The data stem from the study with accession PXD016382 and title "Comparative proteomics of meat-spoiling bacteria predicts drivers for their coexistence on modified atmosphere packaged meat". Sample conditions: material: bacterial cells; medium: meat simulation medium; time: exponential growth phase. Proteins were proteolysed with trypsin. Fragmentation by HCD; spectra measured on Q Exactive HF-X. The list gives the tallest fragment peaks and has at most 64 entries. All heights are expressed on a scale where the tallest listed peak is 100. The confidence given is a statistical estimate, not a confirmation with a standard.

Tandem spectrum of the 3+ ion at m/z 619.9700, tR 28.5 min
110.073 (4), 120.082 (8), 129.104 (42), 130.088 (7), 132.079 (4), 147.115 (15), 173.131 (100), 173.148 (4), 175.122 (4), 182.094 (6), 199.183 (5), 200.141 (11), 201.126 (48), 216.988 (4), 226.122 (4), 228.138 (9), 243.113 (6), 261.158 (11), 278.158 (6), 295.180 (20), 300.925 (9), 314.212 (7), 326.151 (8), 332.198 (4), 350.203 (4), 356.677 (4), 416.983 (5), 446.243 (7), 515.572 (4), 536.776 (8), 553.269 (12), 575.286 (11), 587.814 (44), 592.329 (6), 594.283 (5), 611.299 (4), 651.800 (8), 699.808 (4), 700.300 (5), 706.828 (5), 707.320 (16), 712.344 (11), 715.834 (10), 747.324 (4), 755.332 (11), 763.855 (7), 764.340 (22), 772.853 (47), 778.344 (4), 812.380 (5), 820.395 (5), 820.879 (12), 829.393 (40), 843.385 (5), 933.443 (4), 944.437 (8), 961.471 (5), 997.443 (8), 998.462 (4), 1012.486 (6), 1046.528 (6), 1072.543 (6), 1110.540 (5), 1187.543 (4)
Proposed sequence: SLINQDDKTMHENANK 0.99
Monoisotopic mass: 1856.8687 Da
Mass error: +10.5 ppm
Backbone bonds with an ion: 14 of 15
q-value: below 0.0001
Observed mass: 1856.888 Da
Order not shown by the fragments: S1-L2
Marked peaks:
immonium H 110.073
y1-18 129.104
y1-17 130.088
y1 147.115
a2 173.131
internal IN-28 200.141
b2 201.126
internal IN 228.138
internal NQ 243.113
y2 261.158
b3 314.212
y3 332.198
y6^2 356.677
y4 446.243
y13^3 515.572
y9^2 536.776
y14^3 553.269
y5 575.286
y10^2 594.283
y11^2 651.800
b12^2 706.828
y12-17^2 707.320
y6 712.344
y12^2 715.834
b13-17^2 755.332
b13^2 763.855
y13-17^2 764.340
y13^2 772.853
y14-18^2 820.395
y14-17^2 820.879
y14^2 829.393
y7 843.385
y8 944.437
y9 1072.543
y10 1187.543